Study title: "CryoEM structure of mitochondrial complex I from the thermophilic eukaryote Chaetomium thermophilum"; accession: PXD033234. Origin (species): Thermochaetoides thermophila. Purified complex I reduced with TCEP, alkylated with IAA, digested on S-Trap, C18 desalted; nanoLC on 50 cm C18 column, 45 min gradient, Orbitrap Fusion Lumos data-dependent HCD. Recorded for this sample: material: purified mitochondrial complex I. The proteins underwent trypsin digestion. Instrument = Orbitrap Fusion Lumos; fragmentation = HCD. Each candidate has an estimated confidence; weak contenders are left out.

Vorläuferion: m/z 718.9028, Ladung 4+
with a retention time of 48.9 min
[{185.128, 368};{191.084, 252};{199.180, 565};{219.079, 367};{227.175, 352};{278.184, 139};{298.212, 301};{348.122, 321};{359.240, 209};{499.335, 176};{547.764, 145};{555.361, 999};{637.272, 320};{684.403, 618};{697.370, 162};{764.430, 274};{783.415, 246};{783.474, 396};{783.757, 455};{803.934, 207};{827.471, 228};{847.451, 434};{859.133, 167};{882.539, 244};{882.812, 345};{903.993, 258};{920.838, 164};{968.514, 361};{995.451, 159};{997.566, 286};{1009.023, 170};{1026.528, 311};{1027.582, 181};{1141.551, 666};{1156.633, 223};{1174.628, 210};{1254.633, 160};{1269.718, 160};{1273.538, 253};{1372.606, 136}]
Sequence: LLALNPAERPTAQEVLESLDNVVRPK
Probability: 90%
Could also be: -
Modified residues: none | Formula: C126H214N36O40 | Monoisotopic mass: 2871.5818 Da | Error: +0.1 ppm | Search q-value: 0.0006 | Protein's organism: Chaetomium thermophilum
Annotated peaks: a2 = 199.180, b2 = 227.175, y24³⁺ = 882.812, b3 = 298.212, y21³⁺ = 783.415, y7 = 827.471, y10 = 1156.633, y21²⁺ = 1174.628, y9 = 1027.582, y4 = 499.335, y23³⁺ = 859.133, y11 = 1269.718